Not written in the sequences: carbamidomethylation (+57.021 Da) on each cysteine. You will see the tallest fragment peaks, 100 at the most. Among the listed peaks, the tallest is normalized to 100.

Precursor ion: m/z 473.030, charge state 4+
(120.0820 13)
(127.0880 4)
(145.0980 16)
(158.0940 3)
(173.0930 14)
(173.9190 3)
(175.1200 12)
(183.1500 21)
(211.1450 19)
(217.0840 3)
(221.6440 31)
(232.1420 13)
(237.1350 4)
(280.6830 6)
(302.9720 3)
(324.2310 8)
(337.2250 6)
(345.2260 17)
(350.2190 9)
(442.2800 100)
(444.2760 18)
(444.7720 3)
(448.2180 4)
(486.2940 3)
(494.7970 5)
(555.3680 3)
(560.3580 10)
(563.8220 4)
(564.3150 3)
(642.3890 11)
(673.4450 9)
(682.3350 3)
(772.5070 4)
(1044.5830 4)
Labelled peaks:
145.10,a2
158.09,y1-NH3
173.09,b2
175.12,y1
183.15,int. PL-CO
211.15,int. PL
217.08,int. DT
221.64,y4++
232.14,y2
237.14,int. VH
324.23,int. PLI
345.23,y3
350.22,int. IVH
442.28,y4
555.37,y5
560.36,int. PLIVH
673.45,int. PLIVHL
1044.58,y10
Best match: ATPLIVHLVDTSSLPLGR, 0.90
Formula: C85H145N23O25
Share of listed intensity explained: 76%
Cleavages seen: 7 of 17
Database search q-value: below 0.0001
Observed mass: 1888.091 Da
Order taken from the database: A1-T2, P3-L8, V9-S13

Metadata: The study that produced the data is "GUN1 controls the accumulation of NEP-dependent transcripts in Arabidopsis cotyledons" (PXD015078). The specimen is from Arabidopsis thaliana. Recorded for this sample: strain: Col-0; genotype: wild type; material: seedlings (cotyledons); treatment: lincomycin; time: 6 days after sowing; extract: soluble protein fraction. Proteins were subjected to digestion with trypsin. Instrument for these spectra: Q Exactive.